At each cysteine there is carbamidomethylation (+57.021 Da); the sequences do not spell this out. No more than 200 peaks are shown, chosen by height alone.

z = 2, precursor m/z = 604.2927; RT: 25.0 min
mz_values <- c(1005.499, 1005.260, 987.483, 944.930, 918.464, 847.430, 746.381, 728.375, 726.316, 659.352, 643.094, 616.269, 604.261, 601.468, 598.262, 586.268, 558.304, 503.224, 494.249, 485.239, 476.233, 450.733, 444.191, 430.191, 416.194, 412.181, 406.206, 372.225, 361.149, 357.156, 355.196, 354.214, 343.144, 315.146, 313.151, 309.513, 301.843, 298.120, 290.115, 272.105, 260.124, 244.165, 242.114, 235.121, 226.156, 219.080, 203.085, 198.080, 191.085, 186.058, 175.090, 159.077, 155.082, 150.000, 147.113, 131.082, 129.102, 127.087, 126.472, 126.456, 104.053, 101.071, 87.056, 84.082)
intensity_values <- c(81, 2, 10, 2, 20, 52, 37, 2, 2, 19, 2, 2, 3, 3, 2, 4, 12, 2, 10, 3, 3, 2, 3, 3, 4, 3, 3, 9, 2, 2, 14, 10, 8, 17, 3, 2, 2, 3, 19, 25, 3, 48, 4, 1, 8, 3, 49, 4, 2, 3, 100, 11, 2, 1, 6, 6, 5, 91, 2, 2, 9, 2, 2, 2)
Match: AMSATSTWQPK (prob. 99%)
Modifications: none; Matched intensity: 80%; Bonds covered: 9 of 10; Species: Sordaria macrospora; Precursor neutral mass: 1206.571 Da; Residues the ladder does not order: A1-M2
Interpreted peaks:
m/z 147.113: y(1)
m/z 244.165: y(2)
m/z 372.225: y(3)
m/z 558.304: y(4)
m/z 659.352: y(5)
m/z 746.381: y(6)
m/z 847.430: y(7)
m/z 918.464: y(8)
m/z 1005.499: y(9)
m/z 203.085: b(2)
m/z 290.115: b(3)
m/z 361.149: b(4)
m/z 129.102: y(1)-H2O
m/z 226.156: y(2)-H2O
m/z 354.214: y(3)-H2O
m/z 355.196: y(3)-NH3
m/z 728.375: y(6)-H2O
m/z 450.733: y(8)-H2O++
m/z 987.483: y(9)-H2O
m/z 494.249: y(9)-H2O++
m/z 272.105: b(3)-H2O
m/z 343.144: b(4)-H2O
m/z 444.191: b(5)-H2O
m/z 175.090: a(2)
m/z 131.082: int SA-CO
m/z 159.077: int SA
m/z 191.085: int MS-CO
m/z 219.080: int MS
m/z 242.114: int SAT-H2O
m/z 260.124: int SAT
m/z 315.146: int WQ
m/z 416.194: int TWQ
m/z 503.224: int STWQ
m/z 84.082: Imm-K-NH3
m/z 101.071: Imm-Q
m/z 104.053: Imm-M

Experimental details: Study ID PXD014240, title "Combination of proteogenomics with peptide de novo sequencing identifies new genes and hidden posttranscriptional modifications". This sample is of Sordaria macrospora origin. Recorded for this sample: strain: R19027 (wild type); genotype: wild type; genome: PRJNA391581; material: mycelium; time: 7 days; medium: BMM liquid medium; method: trypsin digestion, pH 8. Protein digestion was performed with trypsin.